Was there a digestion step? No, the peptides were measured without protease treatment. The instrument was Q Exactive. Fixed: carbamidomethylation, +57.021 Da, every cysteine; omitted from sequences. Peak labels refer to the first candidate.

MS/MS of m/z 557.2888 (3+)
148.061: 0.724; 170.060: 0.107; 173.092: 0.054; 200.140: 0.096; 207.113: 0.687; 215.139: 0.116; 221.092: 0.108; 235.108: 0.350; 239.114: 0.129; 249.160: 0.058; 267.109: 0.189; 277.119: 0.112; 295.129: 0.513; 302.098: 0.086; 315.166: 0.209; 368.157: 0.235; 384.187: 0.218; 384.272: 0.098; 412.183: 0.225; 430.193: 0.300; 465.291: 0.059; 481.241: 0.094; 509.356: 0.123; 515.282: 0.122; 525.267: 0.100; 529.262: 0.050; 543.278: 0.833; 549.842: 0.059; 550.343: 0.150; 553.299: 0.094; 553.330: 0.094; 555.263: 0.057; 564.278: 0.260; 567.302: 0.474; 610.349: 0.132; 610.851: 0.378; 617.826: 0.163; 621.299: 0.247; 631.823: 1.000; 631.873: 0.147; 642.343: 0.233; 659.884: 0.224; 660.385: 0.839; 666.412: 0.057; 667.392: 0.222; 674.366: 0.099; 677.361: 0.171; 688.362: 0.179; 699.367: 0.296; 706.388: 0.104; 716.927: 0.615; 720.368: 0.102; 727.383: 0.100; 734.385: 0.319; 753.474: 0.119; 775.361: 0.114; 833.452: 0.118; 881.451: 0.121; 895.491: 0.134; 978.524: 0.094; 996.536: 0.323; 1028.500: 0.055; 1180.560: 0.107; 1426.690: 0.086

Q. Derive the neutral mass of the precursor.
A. The calculation (m/z − 1.00728) × 3 returns 1668.845 Da.

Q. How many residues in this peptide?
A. Length: 15 residues.

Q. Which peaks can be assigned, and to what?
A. 148.061 -> y1, 295.129 -> y2, 775.361 -> y6, 1028.500 -> y9, 200.140 -> b2, 315.166 -> b3, 430.193 -> b4, 543.278 -> b5, 642.343 -> b6, 699.367 -> b7, 895.491 -> b9, 996.536 -> b10, 567.302 -> b11^2, 631.823 -> b12^2, 688.362 -> b13^2, 277.119 -> y2-18, 412.183 -> b4-18, 525.267 -> b5-18, 978.524 -> b10-18, 515.282 -> a5, 239.114 -> internal TH, 267.109 -> internal HE, 302.098 -> internal ADD, 368.157 -> internal THE, 481.241 -> internal THEI, 564.278 -> internal PVTHE, 677.361 -> internal PVTHEI

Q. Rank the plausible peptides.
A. {"KADDIVGPVTHEIFE": 0.99}